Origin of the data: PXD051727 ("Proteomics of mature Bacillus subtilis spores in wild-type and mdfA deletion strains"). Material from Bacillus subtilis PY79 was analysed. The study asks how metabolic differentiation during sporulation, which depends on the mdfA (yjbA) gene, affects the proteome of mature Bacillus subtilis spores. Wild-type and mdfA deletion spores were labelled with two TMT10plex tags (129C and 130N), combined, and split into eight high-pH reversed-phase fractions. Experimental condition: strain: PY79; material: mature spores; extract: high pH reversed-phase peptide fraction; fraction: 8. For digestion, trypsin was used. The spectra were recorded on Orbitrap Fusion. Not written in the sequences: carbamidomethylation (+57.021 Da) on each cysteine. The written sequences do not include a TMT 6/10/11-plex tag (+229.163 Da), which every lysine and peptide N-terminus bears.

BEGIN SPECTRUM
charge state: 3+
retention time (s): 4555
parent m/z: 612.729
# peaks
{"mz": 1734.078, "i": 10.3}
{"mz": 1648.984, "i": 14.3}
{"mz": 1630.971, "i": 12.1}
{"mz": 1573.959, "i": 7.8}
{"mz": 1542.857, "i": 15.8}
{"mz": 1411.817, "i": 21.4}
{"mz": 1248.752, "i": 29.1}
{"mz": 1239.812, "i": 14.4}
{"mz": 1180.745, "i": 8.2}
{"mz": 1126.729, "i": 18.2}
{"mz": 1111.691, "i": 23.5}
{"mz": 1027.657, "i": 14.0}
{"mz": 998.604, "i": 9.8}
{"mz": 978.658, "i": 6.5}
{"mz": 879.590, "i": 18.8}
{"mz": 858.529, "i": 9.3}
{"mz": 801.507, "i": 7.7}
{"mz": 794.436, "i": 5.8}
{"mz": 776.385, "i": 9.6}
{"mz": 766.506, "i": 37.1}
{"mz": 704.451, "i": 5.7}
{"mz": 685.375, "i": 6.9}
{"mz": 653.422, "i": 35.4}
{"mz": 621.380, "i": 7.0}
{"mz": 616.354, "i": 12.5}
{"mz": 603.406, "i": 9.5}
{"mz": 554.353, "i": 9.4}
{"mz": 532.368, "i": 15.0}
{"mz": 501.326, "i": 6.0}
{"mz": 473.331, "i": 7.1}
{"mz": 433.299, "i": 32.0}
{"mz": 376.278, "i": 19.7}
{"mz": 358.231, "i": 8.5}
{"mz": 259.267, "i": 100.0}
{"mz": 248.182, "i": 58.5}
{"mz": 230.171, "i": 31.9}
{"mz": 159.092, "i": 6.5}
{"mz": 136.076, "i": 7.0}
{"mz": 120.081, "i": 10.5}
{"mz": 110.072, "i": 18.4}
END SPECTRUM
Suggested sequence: QPVVILVGPTAVGK
Assignment confidence: almost certain
Runners-up: n/a
Elemental formula: C80[13C]8H152N18[15N]2O21; Calculated monoisotopic mass: 1835.1650 Da; Intensity explained: 35%; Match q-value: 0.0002; Source protein: tRNA dimethylallyltransferase (miaA, O31795); Location: 6-19; Organism: Bacillus subtilis; Neutral mass: 1835.165 Da; Order taken from the database: P2-V3
Peak identities:
230.171: tag ion
358.231: b1
376.278: y1
433.299: y2
532.368: y3
554.353: b3
603.406: y4
653.422: b4
704.451: y5
766.506: b5
801.507: y6
858.529: y7
879.590: b6
978.658: b7